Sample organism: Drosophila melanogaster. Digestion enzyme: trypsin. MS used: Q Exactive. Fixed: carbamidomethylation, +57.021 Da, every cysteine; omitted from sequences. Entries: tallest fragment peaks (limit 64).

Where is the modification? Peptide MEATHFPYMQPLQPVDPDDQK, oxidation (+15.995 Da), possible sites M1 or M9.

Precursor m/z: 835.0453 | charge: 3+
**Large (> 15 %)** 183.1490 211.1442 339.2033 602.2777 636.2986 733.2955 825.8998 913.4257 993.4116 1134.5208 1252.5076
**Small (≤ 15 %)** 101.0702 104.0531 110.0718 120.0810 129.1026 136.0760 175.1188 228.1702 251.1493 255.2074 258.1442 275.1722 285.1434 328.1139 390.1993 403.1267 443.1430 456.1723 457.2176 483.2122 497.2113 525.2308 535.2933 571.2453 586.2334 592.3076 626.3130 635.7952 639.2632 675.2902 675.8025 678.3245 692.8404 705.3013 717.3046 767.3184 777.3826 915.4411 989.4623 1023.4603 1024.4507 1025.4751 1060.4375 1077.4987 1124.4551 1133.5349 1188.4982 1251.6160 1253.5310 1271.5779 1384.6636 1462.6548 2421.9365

It sits on M1: M(+15.99)EATHFPYMQPLQPVDPDDQK. A fit to b8++ at 497.2113, b6 at 733.2955 and b8 at 993.4116 is obtained with M1 and not with M9.

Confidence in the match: high, 99%
Explained peaks: 101.0702: Imm-Q, 104.0531: Imm-M, 110.0718: Imm-H, 120.0810: Imm-F, 129.1026: y1-H2O, 136.0760: Imm-Y, 183.1490: internal-PL-CO, 211.1442: internal-PL, 258.1442: y2-NH3, 275.1722: y2, 328.1139: internal-DPD, 339.2033: internal-QPL, 390.1993: y3, 443.1430: internal-DPDD, 456.1723: internal-PDDQ, 457.2176: y8++, 497.2113: b8++, 586.2334: b5, 602.2777: y5, 626.3130: y11++, 639.2632: internal-PVDPDD, 675.2902: b11++, 705.3013: a6, 717.3046: y6, 733.2955: b6, 913.4257: y8, 993.4116: b8, 1023.4603: y9-H2O, 1024.4507: y9-NH3, 1124.4551: b9, 1251.6160: y11, 1252.5076: b10, 1462.6548: b12